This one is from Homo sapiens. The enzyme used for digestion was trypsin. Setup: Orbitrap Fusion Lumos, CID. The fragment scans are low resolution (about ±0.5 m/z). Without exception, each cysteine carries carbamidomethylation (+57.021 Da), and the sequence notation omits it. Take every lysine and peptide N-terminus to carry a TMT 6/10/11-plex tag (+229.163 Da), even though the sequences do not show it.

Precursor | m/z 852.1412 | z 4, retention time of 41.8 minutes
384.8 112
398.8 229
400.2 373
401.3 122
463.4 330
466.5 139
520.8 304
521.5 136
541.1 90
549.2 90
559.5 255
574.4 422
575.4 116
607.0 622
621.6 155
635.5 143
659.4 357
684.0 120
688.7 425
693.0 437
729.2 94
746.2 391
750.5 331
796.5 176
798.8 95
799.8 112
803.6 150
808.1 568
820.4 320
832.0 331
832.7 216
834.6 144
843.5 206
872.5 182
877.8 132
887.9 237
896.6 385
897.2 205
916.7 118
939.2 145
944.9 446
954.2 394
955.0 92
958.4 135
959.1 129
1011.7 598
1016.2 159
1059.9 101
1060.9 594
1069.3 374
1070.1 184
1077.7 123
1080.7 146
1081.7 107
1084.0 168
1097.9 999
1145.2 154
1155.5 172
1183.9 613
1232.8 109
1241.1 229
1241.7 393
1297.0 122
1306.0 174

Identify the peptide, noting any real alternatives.
SVNEHEDGDGDDDEGDDEEWKPTK
Reliability: 99%

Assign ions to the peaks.
y15^2+ at 1097.9 | b9^2+ at 607.0 | y17^2+ at 1183.9 | y13^2+ at 1011.7 | b13^2+ at 808.1 | b11^2+ at 693.0 | y7^2+ at 688.7 | y3 at 574.4 | y12^2+ at 954.2 | y8^2+ at 746.2 | y11^2+ at 896.6 | y14^2+ at 1069.3 | b4 at 659.4 | b12^2+ at 750.5 | y10^2+ at 832.0 | b6^2+ at 463.4 | b7^2+ at 520.8 | y5^2+ at 559.5 | b5^2+ at 398.8 | y18^2+ at 1241.1 | b14^2+ at 872.5 | b5 at 796.5 | y19^2+ at 1306.0 | y16^2+ at 1155.5 | b17^2+ at 1016.2 | b19^2+ at 1145.2 | y9^2+ at 803.6 | b18^2+ at 1080.7 | b10^2+ at 635.5 | y4^2+ at 466.5 | b16^2+ at 958.4 | y20^3+ at 916.7 | y3 isotope at 575.4 | b13-H2O^2+ at 798.8

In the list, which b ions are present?
b4, b5, b6, b7, b9, b10, b11, b12, b13, b14, b16, b17, b18 and b19.

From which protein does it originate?
Chromosome-associated kinesin KIF4A (KIF4A, O95239), residues 1051 to 1074.

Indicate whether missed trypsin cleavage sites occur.
Zero.